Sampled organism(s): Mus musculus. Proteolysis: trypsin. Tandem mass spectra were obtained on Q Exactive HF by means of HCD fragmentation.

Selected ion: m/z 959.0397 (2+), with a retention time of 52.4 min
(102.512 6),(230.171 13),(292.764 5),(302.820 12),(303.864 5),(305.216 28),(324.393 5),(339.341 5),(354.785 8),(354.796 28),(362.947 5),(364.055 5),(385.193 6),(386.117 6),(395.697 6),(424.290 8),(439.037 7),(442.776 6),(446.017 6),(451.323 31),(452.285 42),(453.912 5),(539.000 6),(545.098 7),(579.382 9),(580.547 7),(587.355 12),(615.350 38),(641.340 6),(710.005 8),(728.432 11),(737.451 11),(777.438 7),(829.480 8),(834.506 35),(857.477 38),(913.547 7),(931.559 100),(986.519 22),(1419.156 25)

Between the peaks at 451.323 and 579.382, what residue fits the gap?
The spacing of 128.059 matches glutamine (Q), whose residue mass is 128.059.

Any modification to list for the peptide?
Yes. Reportable: a TMTpro tag on the N-terminus and a TMTpro tag on K11.

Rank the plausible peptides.
1. (tmtpro)-FYIEEPPGTQK(tmtpro) (0.99)

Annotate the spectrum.
305.216 intact tag, 424.290 a1, 451.323 y1, 452.285 b1, 579.382 y2, 587.355 a2, 615.350 b2, 728.432 b3, 737.451 y4, 829.480 a4, 834.506 y5, 857.477 b4, 913.547 y6-H2O, 931.559 y6, 986.519 b5

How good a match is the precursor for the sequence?
Since the calculated m/z is 959.0343, the error works out to +5.6 ppm.

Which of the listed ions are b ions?
b1, b2, b3, b4 and b5.